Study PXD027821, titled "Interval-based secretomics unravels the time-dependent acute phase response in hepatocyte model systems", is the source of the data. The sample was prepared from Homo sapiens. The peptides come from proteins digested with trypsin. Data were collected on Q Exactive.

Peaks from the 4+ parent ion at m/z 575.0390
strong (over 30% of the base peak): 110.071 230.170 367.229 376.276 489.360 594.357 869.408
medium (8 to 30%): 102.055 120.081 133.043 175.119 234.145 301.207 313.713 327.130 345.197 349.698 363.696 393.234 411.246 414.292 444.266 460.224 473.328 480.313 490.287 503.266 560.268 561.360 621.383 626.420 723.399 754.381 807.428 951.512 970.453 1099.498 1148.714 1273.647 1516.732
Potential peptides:
1) (tmt)-ALFMDITHDNEC(cam)PIVHR [confident]
Modified residues: a TMT 6/10/11-plex tag on the N-terminus and carbamidomethylation on C12 | Molecular formula: C97[13C]4H158N27[15N]O29S2 | Calculated mass: 2296.1295 Da | Precursor error: -1.2 ppm | Explained intensity: 41% | Bonds covered: 9 of 16 | Source protein: Glycogen debranching enzyme (AGL, P35573) | Protein positions: 619-635 | Species: Homo sapiens | Cleavage: one end was not made by the enzyme | Stretches of unproven order: M4-D5, I6-D9, N10-E11, P13-I14, V15-H16
Labelled peaks: 102.055: imm E | 110.071: imm H | 120.081: imm F | 133.043: imm C(cam) | 175.119: y1 | 230.170: whole tag | 301.207: b1 | 393.234: y3-H2O | 411.246: y3 | 414.292: b2 | 561.360: b3 | 621.383: y5 | 807.428: b5 | 1273.647: b9 | 1516.732: b11